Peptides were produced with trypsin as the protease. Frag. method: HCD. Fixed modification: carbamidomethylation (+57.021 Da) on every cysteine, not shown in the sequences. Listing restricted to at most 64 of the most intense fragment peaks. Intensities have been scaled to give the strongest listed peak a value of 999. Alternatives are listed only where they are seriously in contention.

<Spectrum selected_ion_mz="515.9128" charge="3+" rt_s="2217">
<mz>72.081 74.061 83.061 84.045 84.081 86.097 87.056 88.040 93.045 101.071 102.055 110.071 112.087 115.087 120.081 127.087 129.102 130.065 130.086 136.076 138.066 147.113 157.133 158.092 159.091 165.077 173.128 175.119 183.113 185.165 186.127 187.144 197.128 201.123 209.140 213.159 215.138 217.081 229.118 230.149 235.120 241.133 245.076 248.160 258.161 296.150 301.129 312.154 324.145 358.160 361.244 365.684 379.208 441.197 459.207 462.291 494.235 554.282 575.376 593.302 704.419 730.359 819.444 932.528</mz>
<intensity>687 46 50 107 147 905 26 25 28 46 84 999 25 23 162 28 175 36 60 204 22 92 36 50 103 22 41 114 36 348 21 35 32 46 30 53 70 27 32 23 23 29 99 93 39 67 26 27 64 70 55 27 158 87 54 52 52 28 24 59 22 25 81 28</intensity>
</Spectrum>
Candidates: {"HWVTEYHVDGFR": "99%"}
Chemical formula: C72H96N20O19
Calculated monoisotopic mass: 1544.7161 Da
Precursor mass error: +0.3 ppm
Bonds covered: 6 of 11
Observed mass: 1544.717 Da
What each peak is: 72.081 (V immonium); 74.061 (T immonium); 84.045 (E-H2O immonium); 88.040 (D immonium); 102.055 (E immonium); 110.071 (H immonium); 112.087 (R-NH3 immonium); 120.081 (F immonium); 136.076 (Y immonium); 158.092 (y(1)-NH3); 159.091 (W immonium); 173.128 (VT-CO internal); 175.119 (y(1)); 183.113 (VT-H2O internal); 201.123 (VT internal); 296.150 (a(2)); 301.129 (YH internal); 324.145 (b(2)); 365.684 (y(6)++); 379.208 (y(3)); 494.235 (y(4)); 593.302 (y(5)); 730.359 (y(6))
Probable co-eluting peptide: VLDELTLTK, charge 2, m/z 516.30; its peaks: 147.113 (y(1)); 213.159 (b(2)); 248.160 (y(2)); 361.244 (y(3)); 462.291 (y(4)); 575.376 (y(5)); 704.419 (y(6)); 819.444 (y(7)); 932.528 (y(8))